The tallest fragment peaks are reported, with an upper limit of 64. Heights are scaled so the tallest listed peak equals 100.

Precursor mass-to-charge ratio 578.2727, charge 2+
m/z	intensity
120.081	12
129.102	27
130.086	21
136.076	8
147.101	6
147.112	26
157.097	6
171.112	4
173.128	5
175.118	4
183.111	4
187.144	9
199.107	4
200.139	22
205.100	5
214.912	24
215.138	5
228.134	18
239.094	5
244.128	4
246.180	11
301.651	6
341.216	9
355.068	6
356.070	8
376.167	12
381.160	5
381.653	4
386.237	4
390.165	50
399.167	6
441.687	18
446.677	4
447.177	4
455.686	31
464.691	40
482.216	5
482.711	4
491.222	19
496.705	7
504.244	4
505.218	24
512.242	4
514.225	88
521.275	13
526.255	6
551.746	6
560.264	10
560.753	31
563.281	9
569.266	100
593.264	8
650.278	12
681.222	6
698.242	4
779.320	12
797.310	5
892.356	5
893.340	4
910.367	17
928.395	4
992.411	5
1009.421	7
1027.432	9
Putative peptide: NLLVDGEMVK plus a calcium ion in place of two protons (+37.947 Da), site not determined (confidence 0.90)
Protein match: Mucin-2 (Fcgbpl1, E9PVG8) | Neutral mass: 1154.531 Da
Ions assigned: 129.102 y1-H2O, 130.086 y1-NH3, 147.112 y1, 200.139 a2, 228.134 b2, 246.180 y2, 341.216 b3, 399.167 y7-H2O(2+), 512.242 y9-H2O(2+), 563.281 y5, 569.266 precursor-H2O(2+), 593.264 b5, 650.278 b6, 698.242 y6-H2O, 779.320 b7, 797.310 y7-H2O, 892.356 b8-H2O, 893.340 b8-NH3, 910.367 b8, 928.395 y8, 992.411 b9-NH3, 1009.421 b9

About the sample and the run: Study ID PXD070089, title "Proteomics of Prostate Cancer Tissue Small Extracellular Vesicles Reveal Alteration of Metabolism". Species: Mus musculus. The sample: material: prostate tissue small extracellular vesicles; extract: ultracentrifugation with iodixanol density cushion. The proteins had been digested by trypsin. The mass spectrometer used was Q Exactive HF, with HCD as the fragmentation method.